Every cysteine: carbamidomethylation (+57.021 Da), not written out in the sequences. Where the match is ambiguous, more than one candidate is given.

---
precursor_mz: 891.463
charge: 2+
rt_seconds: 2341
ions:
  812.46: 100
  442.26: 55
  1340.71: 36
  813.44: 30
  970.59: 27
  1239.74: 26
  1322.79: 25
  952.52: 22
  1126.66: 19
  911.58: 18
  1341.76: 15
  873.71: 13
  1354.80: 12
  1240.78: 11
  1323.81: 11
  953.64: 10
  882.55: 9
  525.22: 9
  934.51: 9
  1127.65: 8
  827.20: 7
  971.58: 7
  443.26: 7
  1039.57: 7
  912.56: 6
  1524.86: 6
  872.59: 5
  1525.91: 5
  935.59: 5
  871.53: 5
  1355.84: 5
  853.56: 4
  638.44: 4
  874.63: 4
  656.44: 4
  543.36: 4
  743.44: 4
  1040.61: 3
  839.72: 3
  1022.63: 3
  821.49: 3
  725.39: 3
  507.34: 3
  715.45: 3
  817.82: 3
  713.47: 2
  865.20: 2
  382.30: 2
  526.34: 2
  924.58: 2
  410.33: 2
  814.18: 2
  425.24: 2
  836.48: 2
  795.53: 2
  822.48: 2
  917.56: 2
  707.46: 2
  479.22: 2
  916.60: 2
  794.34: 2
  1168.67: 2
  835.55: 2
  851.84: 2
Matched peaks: 442.26 y4, 812.46 y8, 911.58 y9 +V, 1039.57 y10 +Q, 1126.66 y11 +S, 1239.74 y12 +L, 1354.80 y13 +D, 1524.86 y15 +GI, 827.20 y16²⁺ +K, 543.36 b5, 656.44 b6 +L, 743.44 b7 +S, 871.53 b8 +Q, 970.59 b9 +V, 1168.67 b11 +PT, 1340.71 b13 +GD, 1022.63 y10-NH3, 410.33 b4-H2O, 638.44 b6-H2O, 853.56 b8-H2O, 952.52 b9-H2O, 1322.79 b13-H2O, 882.55 precursor-H2O²⁺, 443.26 y4 isotope, 813.44 y8 isotope, 912.56 y9 isotope, 953.64 b9-H2O isotope, 971.58 b9 isotope, 1040.61 y10 isotope, 1127.65 y11 isotope, 1240.78 y12 isotope, 1323.81 b13-H2O isotope, 1341.76 b13 isotope, 1355.84 y13 isotope, 1525.91 y15 isotope
Proposed peptide: EKGIDLSQVPTGDPLGR (90%)
Modifications: none
Formula: C76H128N22O27
Monoisotopic mass: 1780.9319 Da
Intensity explained: 85%
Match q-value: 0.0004
Protein: Dihydrolipoyllysine-residue succinyltransferase component of 2-oxoglutarate dehydrogenase complex (odhB, P16263)
Protein's organism: Bacillus subtilis

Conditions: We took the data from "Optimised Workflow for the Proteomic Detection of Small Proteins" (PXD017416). The sample was prepared from Bacillus subtilis subsp. subtilis str. 168. The sample: strain: 168 trp+; material: cells (intracellular proteins); extract: Arg-C digest; method: LTQ Orbitrap Elite, CID. The experiment used CID for fragmentation. Fragments were measured at unit resolution, so match them within 0.5 m/z.